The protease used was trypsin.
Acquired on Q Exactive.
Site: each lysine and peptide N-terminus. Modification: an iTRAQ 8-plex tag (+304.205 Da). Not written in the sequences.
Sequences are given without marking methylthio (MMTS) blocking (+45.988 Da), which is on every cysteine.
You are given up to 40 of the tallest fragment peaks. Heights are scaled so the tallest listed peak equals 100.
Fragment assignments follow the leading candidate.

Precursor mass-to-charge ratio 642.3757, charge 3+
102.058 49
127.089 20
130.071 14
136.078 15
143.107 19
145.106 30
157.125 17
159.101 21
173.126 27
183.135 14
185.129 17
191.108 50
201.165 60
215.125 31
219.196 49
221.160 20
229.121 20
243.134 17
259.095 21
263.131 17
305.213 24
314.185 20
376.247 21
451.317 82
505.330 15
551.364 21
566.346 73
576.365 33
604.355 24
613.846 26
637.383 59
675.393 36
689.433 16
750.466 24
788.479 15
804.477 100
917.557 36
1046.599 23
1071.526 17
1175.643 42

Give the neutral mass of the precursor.
From (m/z − 1.00728) × 3 we get 1924.105 Da.

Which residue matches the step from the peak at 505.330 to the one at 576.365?
Delta = 71.035; match: alanine (A) (residue mass 71.037).

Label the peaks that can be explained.
305.213 [cleaved tag], 451.317 [y1], 505.330 [b2], 566.346 [y2], 576.365 [b3], 637.383 [y3], 750.466 [y4], 804.477 [b5], 917.557 [b6], 1046.599 [b7], 1175.643 [b8]

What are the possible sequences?
SLALDIEELADK
Chance of being right: 99%